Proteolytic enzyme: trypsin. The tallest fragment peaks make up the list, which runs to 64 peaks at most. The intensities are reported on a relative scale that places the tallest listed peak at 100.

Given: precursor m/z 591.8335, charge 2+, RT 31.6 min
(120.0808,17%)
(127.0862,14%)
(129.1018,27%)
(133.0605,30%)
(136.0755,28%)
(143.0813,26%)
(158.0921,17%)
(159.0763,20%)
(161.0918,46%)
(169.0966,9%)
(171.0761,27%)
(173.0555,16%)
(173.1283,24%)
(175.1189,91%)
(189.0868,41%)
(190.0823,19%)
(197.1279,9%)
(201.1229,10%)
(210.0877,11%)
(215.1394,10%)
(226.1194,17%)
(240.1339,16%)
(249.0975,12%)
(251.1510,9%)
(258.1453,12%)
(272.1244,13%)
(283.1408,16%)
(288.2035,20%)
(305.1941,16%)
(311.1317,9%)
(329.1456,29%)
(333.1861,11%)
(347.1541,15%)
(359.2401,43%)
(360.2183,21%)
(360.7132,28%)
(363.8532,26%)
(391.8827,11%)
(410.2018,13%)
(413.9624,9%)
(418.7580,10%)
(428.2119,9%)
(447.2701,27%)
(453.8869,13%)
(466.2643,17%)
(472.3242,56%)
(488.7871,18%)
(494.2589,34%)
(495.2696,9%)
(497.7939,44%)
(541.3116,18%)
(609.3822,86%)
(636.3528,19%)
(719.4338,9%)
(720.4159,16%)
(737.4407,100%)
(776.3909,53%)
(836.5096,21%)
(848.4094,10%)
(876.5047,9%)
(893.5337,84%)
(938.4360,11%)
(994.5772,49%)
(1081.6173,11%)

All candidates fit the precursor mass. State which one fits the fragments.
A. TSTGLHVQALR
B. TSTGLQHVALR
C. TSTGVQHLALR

Best fit: C

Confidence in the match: 0.99
Annotated peaks: y_1 at 175.1189, y_2 at 288.2035, y_3 at 359.2401, y_4 at 472.3242, y_5 at 609.3822, y_5^2+ at 305.1941, y_6 at 737.4407, y_7 at 836.5096, y_7^2+ at 418.7580, y_8 at 893.5337, y_8^2+ at 447.2701, y_9 at 994.5772, y_9^2+ at 497.7939, y_10 at 1081.6173, y_10^2+ at 541.3116, b_2 at 189.0868, b_4 at 347.1541, y_1-NH3 at 158.0921, y_6-NH3 at 720.4159, y_6-NH3^2+ at 360.7132, y_8-NH3 at 876.5047, y_9-H2O^2+ at 488.7871, b_2-H2O at 171.0761, b_3-H2O at 272.1244, b_4-H2O at 329.1456, b_5-H2O at 428.2119, a_2 at 161.0918, internal TG at 159.0763, internal TGV-H2O at 240.1339, internal HL at 251.1510, internal TGV at 258.1453